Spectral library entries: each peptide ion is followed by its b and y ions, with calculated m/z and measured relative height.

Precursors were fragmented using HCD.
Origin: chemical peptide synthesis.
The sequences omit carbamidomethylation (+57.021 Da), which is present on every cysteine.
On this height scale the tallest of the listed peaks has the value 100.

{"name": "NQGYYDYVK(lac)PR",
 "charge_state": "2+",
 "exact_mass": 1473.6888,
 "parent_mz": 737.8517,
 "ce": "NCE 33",
 "msms": [[175.119, 9, "y1"], [243.109, 59, "b2"], [272.172, 37, "y2"], [300.130, 32, "b3"], [463.194, 4, "b4"], [472.288, 34, "y3"], [571.356, 23, "y4"], [626.257, 1, "b5"], [734.420, 65, "y5"], [741.284, 1, "b6"], [849.446, 54, "y6"], [1012.510, 82, "y7"], [1175.573, 28, "y8"], [1232.595, 100, "y9"]]}

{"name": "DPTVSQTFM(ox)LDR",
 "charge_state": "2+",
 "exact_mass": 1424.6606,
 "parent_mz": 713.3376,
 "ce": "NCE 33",
 "msms": [[175.119, 48, "y1"], [213.087, 27, "b2"], [290.146, 4, "y2"], [314.135, 63, "b3"], [403.230, 7, "y3"], [413.203, 5, "b4"], [500.235, 6, "b5"], [550.265, 6, "y4"], [628.294, 2, "b6"], [655.824, 5, "y11²⁺"], [697.334, 11, "y5"], [729.341, 2, "b7"], [798.381, 22, "y6"], [926.440, 17, "y7"], [1013.472, 100, "y8"], [1112.541, 26, "y9"], [1213.588, 14, "y10"]]}

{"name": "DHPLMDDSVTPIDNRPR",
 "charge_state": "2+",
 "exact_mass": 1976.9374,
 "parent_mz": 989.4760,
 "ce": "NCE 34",
 "msms": [[175.119, 21, "y1"], [253.093, 83, "b2"], [272.172, 20, "y2"], [350.146, 16, "b3"], [463.230, 18, "b4"], [542.316, 100, "y4"], [577.817, 14, "y10²⁺"], [594.270, 8, "b5"], [635.331, 9, "y11²⁺"], [657.343, 4, "y5"], [709.297, 13, "b6"], [824.324, 10, "b7"], [863.433, 54, "y15²⁺"], [867.480, 18, "y7"], [931.963, 62, "y16²⁺"], [968.527, 9, "y8"], [1154.628, 23, "y10"], [1269.655, 12, "y11"], [1436.636, 8, "b13"]]}

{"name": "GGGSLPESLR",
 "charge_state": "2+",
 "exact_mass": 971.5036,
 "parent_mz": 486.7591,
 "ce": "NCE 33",
 "msms": [[115.050, 2, "b2"], [172.072, 3, "b3"], [175.119, 6, "y1"], [259.104, 7, "b4"], [288.203, 1, "y2"], [301.169, 14, "y5²⁺"], [357.711, 1, "y6²⁺"], [372.188, 2, "b5"], [375.235, 7, "y3"], [469.241, 1, "b6"], [504.278, 4, "y4"], [601.330, 100, "y5"], [714.414, 9, "y6"], [801.446, 3, "y7"], [858.468, 2, "y8"]]}